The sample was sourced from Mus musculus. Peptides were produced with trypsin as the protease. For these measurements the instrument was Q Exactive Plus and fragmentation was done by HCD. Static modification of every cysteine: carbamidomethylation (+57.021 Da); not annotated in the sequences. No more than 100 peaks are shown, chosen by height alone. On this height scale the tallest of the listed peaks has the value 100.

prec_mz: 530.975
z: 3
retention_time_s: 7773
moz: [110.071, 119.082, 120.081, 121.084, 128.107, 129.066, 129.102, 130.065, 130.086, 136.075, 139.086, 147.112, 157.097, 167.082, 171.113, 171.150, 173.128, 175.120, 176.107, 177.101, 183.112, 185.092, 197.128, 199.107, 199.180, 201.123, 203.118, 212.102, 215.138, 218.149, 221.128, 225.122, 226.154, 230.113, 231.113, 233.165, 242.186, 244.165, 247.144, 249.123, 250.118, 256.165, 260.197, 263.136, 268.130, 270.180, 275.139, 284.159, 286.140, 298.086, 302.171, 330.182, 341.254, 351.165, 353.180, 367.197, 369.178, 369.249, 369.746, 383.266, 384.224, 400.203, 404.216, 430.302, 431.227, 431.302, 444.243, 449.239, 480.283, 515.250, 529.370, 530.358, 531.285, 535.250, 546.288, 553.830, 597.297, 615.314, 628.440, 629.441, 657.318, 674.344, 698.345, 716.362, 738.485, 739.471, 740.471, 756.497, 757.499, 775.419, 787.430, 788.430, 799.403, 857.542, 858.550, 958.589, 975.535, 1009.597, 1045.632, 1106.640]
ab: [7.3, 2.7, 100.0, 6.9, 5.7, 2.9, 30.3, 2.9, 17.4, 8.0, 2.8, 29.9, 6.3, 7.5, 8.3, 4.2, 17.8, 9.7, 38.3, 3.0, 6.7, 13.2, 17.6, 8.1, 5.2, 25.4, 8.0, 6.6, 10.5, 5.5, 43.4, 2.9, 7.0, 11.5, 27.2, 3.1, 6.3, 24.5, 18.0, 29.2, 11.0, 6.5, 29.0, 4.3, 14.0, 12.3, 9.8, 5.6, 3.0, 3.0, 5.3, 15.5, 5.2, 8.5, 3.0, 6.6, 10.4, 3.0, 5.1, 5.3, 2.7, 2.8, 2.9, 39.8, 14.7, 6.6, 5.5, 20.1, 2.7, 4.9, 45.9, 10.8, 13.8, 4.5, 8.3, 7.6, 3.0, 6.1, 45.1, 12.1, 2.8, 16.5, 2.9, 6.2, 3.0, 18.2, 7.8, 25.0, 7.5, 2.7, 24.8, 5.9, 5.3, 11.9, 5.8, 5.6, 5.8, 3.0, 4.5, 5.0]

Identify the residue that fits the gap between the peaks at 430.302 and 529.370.
Difference 99.068, in line with valine (V) (residue mass 99.068).

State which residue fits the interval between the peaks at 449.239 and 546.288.
The step is 97.049; proline (P) has residue mass 97.053 and matches it.

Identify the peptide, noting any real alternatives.
1. FTVTPSTTQVVGILK - 0.99

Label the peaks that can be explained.
120.08 immonium F | 121.08 immonium F isotope | 129.10 y1-H2O | 130.09 y1-NH3 | 147.11 y1 | 157.10 int. VG | 167.08 int. PS-H2O | 171.11 int. GI | 173.13 int. TV-CO | 183.11 int. TV-H2O | 185.09 int. PS | 199.11 int. TP | 201.12 int. TV | 212.10 int. TQ-H2O | 221.13 a2 | 230.11 int. TQ | 231.11 b2-H2O | 242.19 y2-H2O | 249.12 b2 | 256.17 int. VVG | 260.20 y2 | 268.13 int. TPS-H2O | 270.18 int. VGI | 284.16 int. TVT-H2O | 286.14 int. TPS | 302.17 int. TVT | 330.18 b3-H2O | 369.25 int. VVGI | 383.27 int. VGIL | 384.22 int. QVVG | 430.30 y4 | 431.23 b4-H2O | 431.30 y4 isotope | 449.24 b4 | 529.37 y5 | 546.29 b5 | 615.31 b6-H2O | 628.44 y6 | 629.44 y6 isotope | 716.36 b7-H2O | 739.47 y7-NH3 | 740.47 y7-NH3 isotope | 756.50 y7 | 757.50 y7 isotope | 857.54 y8 | 858.55 y8 isotope | 958.59 y9 | 1045.63 y10